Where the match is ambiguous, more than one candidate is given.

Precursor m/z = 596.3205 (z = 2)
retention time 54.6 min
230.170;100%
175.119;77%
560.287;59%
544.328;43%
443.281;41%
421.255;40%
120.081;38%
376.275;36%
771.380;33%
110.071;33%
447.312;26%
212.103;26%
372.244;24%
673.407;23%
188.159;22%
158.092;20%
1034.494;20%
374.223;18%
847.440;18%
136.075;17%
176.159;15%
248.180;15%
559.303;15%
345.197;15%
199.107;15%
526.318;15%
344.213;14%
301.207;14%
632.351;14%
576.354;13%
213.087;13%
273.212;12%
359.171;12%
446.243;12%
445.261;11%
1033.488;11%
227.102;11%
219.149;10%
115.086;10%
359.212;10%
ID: [+229.1629]-N[+0.9840]TNPNFVR
ID confidence: good, 90%
Lower-ranked matches: n/a
Modifications: a TMT 6/10/11-plex tag on the N-terminus and deamidation on N1
Formula: C49[13C]4H83N14[15N]O16
Precursor error: +1.5 ppm
Intensity explained: 45%
Backbone bonds with an ion: 5 of 7
Peak identities:
* 120.081 = immonium F
* 158.092 = y(1)-NH3
* 175.119 = y(1)
* 230.170 = intact tag
* 345.197 = b(1)
* 359.171 = int. PNF
* 421.255 = y(3)
* 446.243 = b(2)
* 560.287 = b(3)
* 632.351 = y(5)
* 771.380 = b(5)
* 847.440 = y(7)

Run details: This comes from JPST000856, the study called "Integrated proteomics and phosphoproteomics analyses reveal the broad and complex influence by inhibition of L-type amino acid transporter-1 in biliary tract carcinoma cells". Source organism: Homo sapiens. Recorded for this sample: strain: KKU-100; material: biliary tract cancer cells; extract: whole proteome. Enzymatic digestion was performed using trypsin. Acquired on Q Exactive.